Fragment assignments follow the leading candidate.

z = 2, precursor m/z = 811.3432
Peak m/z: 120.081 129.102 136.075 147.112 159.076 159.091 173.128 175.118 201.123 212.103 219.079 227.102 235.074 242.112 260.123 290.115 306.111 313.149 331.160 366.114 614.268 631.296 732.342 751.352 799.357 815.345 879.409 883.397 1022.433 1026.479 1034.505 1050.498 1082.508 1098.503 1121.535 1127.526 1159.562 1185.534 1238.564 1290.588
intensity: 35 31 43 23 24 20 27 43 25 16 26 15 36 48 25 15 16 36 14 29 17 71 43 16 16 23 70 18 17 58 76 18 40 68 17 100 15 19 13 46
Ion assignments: 1034.505 (y(10)-CH4SO), 1098.503 (y(10)), 175.118 (y(1)), 235.074 (b(2)), 120.081 (imm F), 366.114 (b(3)), 815.345 (y(7)), 1185.534 (y(11)), 1121.535 (y(11)-CH4SO), 751.352 (y(7)-CH4SO), 290.115 (int SMA), 1238.564 (y(12)-H2O)
Putative peptide: M[+15.9949]SMASPSVGSM[+15.9949]FMAR (confidence 0.30) / M[+15.9949]SMASPSVGSMFM[+15.9949]AR (confidence 0.25) / MSM[+15.9949]ASPSVGSM[+15.9949]FMAR (confidence 0.20) / MSM[+15.9949]ASPSVGSMFM[+15.9949]AR (confidence 0.15)
The doubt is over which residue is modified.
Protein: Keratin 5 (LOC115584555, A0A671UA90) | Location: 58-72 | Organism: Sparus aurata
Probably mixed in: TGTAYTFFTPNNMR [z=2] - 159.076 (b(2)), 260.123 (b(3)), 331.160 (b(4)), 631.296 (y(5)), 732.342 (y(6)), 879.409 (y(7)), 1026.479 (y(8)), 1127.526 (y(9)), 1290.588 (y(10))

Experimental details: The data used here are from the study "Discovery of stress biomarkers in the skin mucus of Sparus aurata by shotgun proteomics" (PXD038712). The sample was obtained from Sparus aurata. Recorded for this sample: material: skin mucus; treatment: hypoxia. The peptides result from digestion with trypsin. The mass spectrometer was Q Exactive.